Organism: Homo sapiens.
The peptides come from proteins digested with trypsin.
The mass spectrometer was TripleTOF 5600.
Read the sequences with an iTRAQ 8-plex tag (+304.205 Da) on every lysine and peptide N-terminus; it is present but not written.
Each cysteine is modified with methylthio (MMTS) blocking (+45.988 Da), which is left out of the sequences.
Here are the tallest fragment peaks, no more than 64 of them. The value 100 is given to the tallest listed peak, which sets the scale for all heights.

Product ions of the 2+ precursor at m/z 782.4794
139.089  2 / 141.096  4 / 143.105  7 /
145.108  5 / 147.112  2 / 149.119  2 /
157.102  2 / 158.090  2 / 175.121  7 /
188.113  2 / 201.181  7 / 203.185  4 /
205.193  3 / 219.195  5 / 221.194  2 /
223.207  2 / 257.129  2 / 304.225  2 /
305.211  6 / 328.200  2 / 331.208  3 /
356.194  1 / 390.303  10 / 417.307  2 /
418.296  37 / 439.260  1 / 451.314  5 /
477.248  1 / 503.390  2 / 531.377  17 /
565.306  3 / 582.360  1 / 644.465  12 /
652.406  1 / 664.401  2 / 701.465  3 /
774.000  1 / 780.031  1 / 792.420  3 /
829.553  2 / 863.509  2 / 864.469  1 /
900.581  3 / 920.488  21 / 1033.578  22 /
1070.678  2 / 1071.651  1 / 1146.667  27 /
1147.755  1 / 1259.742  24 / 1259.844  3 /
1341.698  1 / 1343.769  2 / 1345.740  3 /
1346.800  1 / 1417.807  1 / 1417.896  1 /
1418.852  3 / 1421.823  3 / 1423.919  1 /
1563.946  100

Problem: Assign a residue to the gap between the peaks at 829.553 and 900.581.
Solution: Peak-to-peak difference 71.028; matches alanine (A), residue mass 71.037.

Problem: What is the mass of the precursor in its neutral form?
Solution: 1562.944 Da, i.e. (m/z − 1.00728) × 2.

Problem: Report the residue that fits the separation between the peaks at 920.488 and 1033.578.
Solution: Here the gap is 113.090, a match for leucine or isoleucine (L/I) with its residue mass of 113.084.

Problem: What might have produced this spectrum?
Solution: LLLGAGAVAYGVR - 99%

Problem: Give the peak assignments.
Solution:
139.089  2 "unknown" / 141.096  4 "unknown" / 143.105  7 "unknown" /
145.108  5 "unknown" / 147.112  2 "unknown" / 149.119  2 "unknown" /
157.102  2 "unknown" / 158.090  2 "y(1)-NH3" / 175.121  7 "y(1)" /
188.113  2 "unknown" / 201.181  7 "unknown" / 203.185  4 "unknown" /
205.193  3 "unknown" / 219.195  5 "unknown" / 221.194  2 "unknown" /
223.207  2 "unknown" / 257.129  2 "unknown" / 304.225  2 "unknown" /
305.211  6 "intact tag" / 328.200  2 "unknown" / 331.208  3 "y(3)" /
356.194  1 "unknown" / 390.303  10 "a(1)" / 417.307  2 "unknown" /
418.296  37 "b(1)" / 439.260  1 "unknown" / 451.314  5 "unknown" /
477.248  1 "y(4)-NH3" / 503.390  2 "a(2)" / 531.377  17 "b(2)" /
565.306  3 "y(5)" / 582.360  1 "unknown" / 644.465  12 "b(3)" /
652.406  1 "unknown" / 664.401  2 "unknown" / 701.465  3 "unknown" /
774.000  1 "unknown" / 780.031  1 "unknown" / 792.420  3 "unknown" /
829.553  2 "b(6)" / 863.509  2 "unknown" / 864.469  1 "unknown" /
900.581  3 "b(7)" / 920.488  21 "y(10)" / 1033.578  22 "y(11)" /
1070.678  2 "b(9)" / 1071.651  1 "unknown" / 1146.667  27 "y(12)" /
1147.755  1 "unknown" / 1259.742  24 "unknown" / 1259.844  3 "unknown" /
1341.698  1 "unknown" / 1343.769  2 "unknown" / 1345.740  3 "unknown" /
1346.800  1 "unknown" / 1417.807  1 "unknown" / 1417.896  1 "unknown" /
1418.852  3 "unknown" / 1421.823  3 "unknown" / 1423.919  1 "unknown" /
1563.946  100 "prec"

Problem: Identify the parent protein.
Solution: Prohibitin-2 (PHB2, Q99623), residues 25 to 37.